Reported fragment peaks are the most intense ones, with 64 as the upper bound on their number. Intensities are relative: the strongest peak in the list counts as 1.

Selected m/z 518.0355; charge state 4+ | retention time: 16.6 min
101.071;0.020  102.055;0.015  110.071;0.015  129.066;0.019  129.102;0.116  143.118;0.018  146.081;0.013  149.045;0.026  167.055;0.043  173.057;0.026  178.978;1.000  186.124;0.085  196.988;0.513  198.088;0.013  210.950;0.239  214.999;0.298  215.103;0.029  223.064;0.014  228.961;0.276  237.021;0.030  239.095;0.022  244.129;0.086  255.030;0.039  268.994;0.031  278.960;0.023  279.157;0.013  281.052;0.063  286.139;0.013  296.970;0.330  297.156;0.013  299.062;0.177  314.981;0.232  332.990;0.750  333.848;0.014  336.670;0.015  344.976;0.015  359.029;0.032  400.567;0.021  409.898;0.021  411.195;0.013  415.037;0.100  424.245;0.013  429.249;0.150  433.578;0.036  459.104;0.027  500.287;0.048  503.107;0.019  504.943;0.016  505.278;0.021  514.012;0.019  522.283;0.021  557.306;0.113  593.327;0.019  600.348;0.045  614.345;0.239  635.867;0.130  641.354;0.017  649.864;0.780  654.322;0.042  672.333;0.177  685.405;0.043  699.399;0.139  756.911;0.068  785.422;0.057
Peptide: IRKGESRSEALAVDGAGKPGA (fairly confident)
Molecular formula: C86H149N29O30
Calculated mass: 2068.1025 Da
Share of listed intensity explained: 30%
From protein: Chromogranin-A (CHGA, P10645)
Position in protein: 265-285
Protein's organism: Homo sapiens
Observed mass: 2068.113 Da
Order not fixed by the main ion series: I1-E9, A10-L11, G17-K18, P19-A21
Peak identities:
244.129,y3
429.249,y5
500.287,y6
557.306,y7
279.157,y7^2+
672.333,y8
336.670,y8^2+
522.283,b9^2+
614.345,b11^2+
409.898,b11^3+
649.864,b12^2+
433.578,b12^3+
699.399,b13^2+
756.911,b14^2+
504.943,b14^3+
785.422,b15^2+
129.066,y2-H2O
654.322,y8-H2O
641.354,b12-NH3^2+
286.139,AVD internal
102.055,E immonium
505.278,b14^3+ M+1

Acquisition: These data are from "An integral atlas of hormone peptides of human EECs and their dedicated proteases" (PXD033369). Organism of origin: Homo sapiens. Sample details: genotype: CPE knockout. Sample preparation did not include digestion with a protease. Data were collected on Orbitrap Exploris 480.